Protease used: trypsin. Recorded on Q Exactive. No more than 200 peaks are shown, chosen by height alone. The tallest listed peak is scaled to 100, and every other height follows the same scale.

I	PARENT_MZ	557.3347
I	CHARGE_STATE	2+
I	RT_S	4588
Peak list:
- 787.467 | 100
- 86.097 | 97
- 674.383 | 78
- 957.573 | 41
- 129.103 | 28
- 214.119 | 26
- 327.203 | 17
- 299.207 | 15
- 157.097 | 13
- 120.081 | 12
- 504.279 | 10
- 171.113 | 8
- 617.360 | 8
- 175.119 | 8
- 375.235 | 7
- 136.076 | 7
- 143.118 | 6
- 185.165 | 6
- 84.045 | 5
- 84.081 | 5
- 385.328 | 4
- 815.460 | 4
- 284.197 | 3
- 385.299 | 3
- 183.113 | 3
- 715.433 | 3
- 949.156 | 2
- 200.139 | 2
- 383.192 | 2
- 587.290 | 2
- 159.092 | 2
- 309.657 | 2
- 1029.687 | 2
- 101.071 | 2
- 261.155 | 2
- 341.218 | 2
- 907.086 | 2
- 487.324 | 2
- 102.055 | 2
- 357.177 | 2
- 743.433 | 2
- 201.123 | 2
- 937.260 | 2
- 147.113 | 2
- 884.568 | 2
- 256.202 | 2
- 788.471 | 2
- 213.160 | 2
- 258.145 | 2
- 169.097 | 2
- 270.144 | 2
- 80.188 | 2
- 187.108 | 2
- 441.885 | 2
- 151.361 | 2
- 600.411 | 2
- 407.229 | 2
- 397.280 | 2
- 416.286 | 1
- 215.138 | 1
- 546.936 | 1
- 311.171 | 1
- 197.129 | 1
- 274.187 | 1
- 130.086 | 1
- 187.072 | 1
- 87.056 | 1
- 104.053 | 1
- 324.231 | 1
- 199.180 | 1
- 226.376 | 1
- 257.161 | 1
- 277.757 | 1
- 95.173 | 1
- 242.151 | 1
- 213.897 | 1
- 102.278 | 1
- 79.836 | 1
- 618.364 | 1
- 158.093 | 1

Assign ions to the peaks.
175.119 [y1 +R] | 274.187 [y2 +V] | 375.235 [y3 +T] | 504.279 [y4 +E] | 617.360 [y5 +L] | 674.383 [y6 +G] | 787.467 [y7 +I] | 957.573 [y9 +GI] | 157.097 [b1 +(+43.01)-I] | 214.119 [b2 +G] | 327.203 [b3 +I] | 158.093 [y1-NH3] | 257.161 [y2-NH3] | 129.103 [a1] | 299.207 [a3] | 143.118 [internal GI-CO] | 171.113 [internal GI] | 183.113 [internal TV-H2O] | 201.123 [internal TV] | 284.197 [internal GII] | 341.218 [internal GIIG] | 397.280 [internal IIGL] | 84.045 [imm(E-H2O)] | 86.097 [imm(L/I)] | 102.055 [imm(E)] | 618.364 [y5 isotope] | 788.471 [y7 isotope]

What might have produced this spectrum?
(+43.01)-IGIIGLETVR
Posterior probability: 0.85

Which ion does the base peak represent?
The signal at m/z 787.467 is annotated y7: the last 7 residues (IGLETVR), charge 1+.